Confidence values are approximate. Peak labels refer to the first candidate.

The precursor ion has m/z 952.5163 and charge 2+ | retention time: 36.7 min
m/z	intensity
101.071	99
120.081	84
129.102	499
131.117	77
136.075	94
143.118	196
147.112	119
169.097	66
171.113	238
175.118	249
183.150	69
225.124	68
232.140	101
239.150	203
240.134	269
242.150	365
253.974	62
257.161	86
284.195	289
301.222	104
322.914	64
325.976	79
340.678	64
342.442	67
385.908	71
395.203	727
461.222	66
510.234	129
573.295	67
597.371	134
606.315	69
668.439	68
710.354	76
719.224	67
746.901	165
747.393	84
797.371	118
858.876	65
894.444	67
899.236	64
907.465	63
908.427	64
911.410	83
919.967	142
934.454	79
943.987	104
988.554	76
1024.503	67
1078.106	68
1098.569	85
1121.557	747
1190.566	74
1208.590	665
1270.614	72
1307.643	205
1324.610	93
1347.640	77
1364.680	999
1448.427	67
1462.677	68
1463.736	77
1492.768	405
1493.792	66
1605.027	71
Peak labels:
y1 +R: 175.118
y2 +G: 232.140
y3 +Y: 395.203
y4 +D: 510.234
y7 +SSI: 797.371
y9 +LN: 1024.503
y10 +P: 1121.557
y11 +S: 1208.590
y13 +GV: 1364.680
y14 +K: 1492.768
b2 +GI: 171.113
b3 +L: 284.195
b6 +QKG: 597.371
a2: 143.118
LQ internal: 242.150
QK internal: 257.161
immonium Q: 101.071
immonium Y: 136.075
Ranked matches:
1. GILQKGVSPLNSSIDYGR 99%
Modifications: none | Precursor mass error: +0.9 ppm | Neutral mass: 1903.018 Da | Residues the ladder does not order: G1-I2, L10-N11, S12-I14

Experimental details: Sample details: run type: standard. These are HCD spectra. The peptides are synthetic standards.